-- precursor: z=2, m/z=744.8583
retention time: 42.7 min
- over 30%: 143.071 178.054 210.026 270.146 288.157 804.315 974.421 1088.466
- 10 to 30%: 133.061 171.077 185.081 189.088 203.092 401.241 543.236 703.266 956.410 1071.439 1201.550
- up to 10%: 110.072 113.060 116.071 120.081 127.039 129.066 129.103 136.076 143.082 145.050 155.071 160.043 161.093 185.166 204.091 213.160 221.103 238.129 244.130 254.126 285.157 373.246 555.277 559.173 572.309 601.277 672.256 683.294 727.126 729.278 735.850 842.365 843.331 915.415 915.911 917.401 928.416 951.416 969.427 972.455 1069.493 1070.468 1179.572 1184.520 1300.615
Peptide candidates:
* STVINGITC[+57.0215]HC[+57.0215]IN, probability 0.90
Mods: carbamidomethylation on C9 and carbamidomethylation on C11 | Elemental formula: C60H101N19O21S2 | Monoisotopic mass: 1487.6861 Da | Backbone bonds with an ion: 9 of 12 | Species: Homo sapiens | Measured neutral mass: 1487.702 Da
Labelled peaks: imm H 110.072 | y1 133.061 | a2 161.093 | b2-H2O 171.077 | internal VI-CO 185.166 | b2 189.088 | internal VI 213.160 | b3-H2O 270.146 | internal ING 285.157 | b3 288.157 | a4 373.246 | b4 401.241 | y4 543.236 | b6-NH3 555.277 | internal TC[+57.0215]HC[+57.0215] 559.173 | b6 572.309 | y10 2+ 601.277 | y5 703.266 | precursor-H2O 2+ 735.850 | y6 804.315 | y7 917.401 | y8-H2O 956.410 | y8 974.421 | y9-NH3 1071.439 | y9 1088.466 | y10-NH3 1184.520 | y10 1201.550 | y11 1300.615

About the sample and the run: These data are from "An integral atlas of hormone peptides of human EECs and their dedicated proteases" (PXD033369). The sample was sourced from Homo sapiens. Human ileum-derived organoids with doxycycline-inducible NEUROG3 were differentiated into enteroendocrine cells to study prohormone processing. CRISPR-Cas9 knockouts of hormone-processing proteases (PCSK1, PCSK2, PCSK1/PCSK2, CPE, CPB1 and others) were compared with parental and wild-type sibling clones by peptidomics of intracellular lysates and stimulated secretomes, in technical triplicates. Recorded for this sample: genotype: wild type. The workflow contained no protease digestion step. Spectrometer: Orbitrap Exploris 480.